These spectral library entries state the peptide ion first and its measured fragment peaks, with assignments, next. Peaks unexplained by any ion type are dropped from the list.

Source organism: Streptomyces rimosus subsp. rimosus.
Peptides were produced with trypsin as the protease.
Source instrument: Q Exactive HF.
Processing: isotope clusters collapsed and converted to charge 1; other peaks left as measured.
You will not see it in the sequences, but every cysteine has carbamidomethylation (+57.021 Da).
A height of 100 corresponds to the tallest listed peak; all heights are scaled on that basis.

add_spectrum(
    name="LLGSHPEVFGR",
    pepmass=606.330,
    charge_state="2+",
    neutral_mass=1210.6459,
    msms={86.0973: (54, "imm. L/I"), 110.0720: (51, "imm. H"), 120.0815: (6, "imm. F"), 143.1185: (5, "int(LG-CO)"), 171.1138: (6, "int(LG)"), 175.1195: (13, "y1"), 199.1810: (21, "a2"), 225.0986: (5, "int(SH)"), 227.1756: (7, "b2"), 282.1203: (6, "int(GSH)"), 478.2793: (6, "y4"), 480.2935: (11, "a5"), 508.2890: (9, "b5"), 704.3743: (100, "y6"), 823.4249: (5, "y7-H2O"), 841.4296: (8, "y7"), 985.4874: (41, "y9"), 1098.5757: (20, "y10")}
)
Reliability: 99%

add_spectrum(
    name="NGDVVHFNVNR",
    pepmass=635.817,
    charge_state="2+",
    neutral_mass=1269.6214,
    msms={110.0718: (61, "imm. H"), 112.0869: (9, "imm. R-NH3"), 120.0809: (9, "imm. F"), 144.0767: (5, "a2"), 158.0926: (10, "y1-NH3"), 172.0718: (24, "b2"), 175.1193: (48, "y1"), 272.1257: (5, "int(GDV)"), 287.0994: (38, "b3"), 358.1734: (5, "a4"), 386.1680: (18, "b4"), 502.2737: (13, "y4"), 649.3416: (40, "y5"), 769.3692: (7, "b7"), 786.4024: (100, "y6"), 885.4717: (34, "y7")}
)
Reliability: 99%

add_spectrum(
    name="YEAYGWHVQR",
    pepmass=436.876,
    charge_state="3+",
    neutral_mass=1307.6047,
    msms={102.0555: (6, "imm. E"), 110.0721: (24, "imm. H"), 112.0872: (5, "imm. R-NH3"), 136.0763: (100, "imm. Y"), 158.0921: (8, "y1-NH3"), 159.0918: (13, "imm. W"), 175.1195: (43, "y1"), 207.1129: (8, "int(AY-CO)"), 235.1084: (3, "int(AY)"), 265.1187: (18, "a2"), 303.1786: (5, "y2"), 402.2483: (10, "y3"), 539.3073: (31, "y4"), 782.4095: (27, "y6")}
)
Reliability: 98%

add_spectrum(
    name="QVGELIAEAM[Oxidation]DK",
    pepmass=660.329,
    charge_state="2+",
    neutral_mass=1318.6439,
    msms={101.0717: (24, "a1"), 102.0558: (28, "imm. E"), 129.1029: (33, "y1-H2O"), 147.1133: (26, "y1"), 200.1400: (100, "a2"), 210.1244: (22, "b2-H2O"), 211.1083: (19, "b2-NH3"), 228.1348: (29, "b2"), 300.1546: (32, "int(GEL)"), 397.1727: (60, "b4-NH3"), 409.1762: (18, "y3"), 480.2142: (32, "y4"), 609.2531: (18, "y5"), 616.2941: (54, "y6-CH4SO"), 680.2941: (91, "y6"), 729.3781: (42, "y7-CH4SO"), 793.3760: (45, "y7"), 842.4614: (23, "y8-CH4SO"), 906.4559: (29, "y8"), 1028.5245: (61, "y10-CH4SO"), 1092.5286: (51, "y10")}
)
Reliability: 99%